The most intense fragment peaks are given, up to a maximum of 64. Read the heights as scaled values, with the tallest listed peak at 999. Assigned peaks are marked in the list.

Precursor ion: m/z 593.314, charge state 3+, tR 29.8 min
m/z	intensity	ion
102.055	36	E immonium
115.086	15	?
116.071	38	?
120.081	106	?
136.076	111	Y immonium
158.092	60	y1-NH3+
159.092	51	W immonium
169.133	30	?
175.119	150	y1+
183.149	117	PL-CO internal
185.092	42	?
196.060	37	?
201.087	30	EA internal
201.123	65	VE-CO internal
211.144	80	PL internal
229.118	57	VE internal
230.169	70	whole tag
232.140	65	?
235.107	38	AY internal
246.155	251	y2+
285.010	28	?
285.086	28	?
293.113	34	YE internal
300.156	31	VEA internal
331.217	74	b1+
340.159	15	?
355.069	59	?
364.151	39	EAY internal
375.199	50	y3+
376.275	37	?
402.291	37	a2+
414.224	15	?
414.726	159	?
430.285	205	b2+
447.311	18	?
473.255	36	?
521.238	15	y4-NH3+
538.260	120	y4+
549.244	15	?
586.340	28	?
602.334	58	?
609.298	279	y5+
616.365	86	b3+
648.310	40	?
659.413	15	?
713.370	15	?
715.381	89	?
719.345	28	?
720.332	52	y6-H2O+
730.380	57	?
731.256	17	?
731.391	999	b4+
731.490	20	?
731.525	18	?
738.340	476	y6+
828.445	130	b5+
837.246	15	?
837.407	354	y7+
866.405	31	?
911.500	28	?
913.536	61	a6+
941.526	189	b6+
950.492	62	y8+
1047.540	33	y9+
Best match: [TMT6plex]-TVWDPLVEAYEAR
Match confidence: 99%
Modifications: a TMT 6/10/11-plex tag on the N-terminus
Backbone bonds with an ion: 12 of 12
Residues the ladder does not order: none

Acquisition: Sample species: Qipengyuania flava. The study asks how the cold-seep bacterium Erythrobacter flavus 21-3, which lacks the Sox complex, oxidises thiosulfate and makes zero-valent sulfur. TMT proteomics compared cells grown in 2216E medium with or without 40 mM thiosulfate, harvested at 18 h and 36 h, in three biological replicates. Candidate genes were then tested with knockout mutants. Sample details: strain: 21-3; genome: CP032228; material: cells; genotype: wild type; medium: 2216E marine broth in artificial seawater. Proteins were subjected to digestion with trypsin. The measurements used Q Exactive Plus as the mass spectrometer and HCD for fragmentation.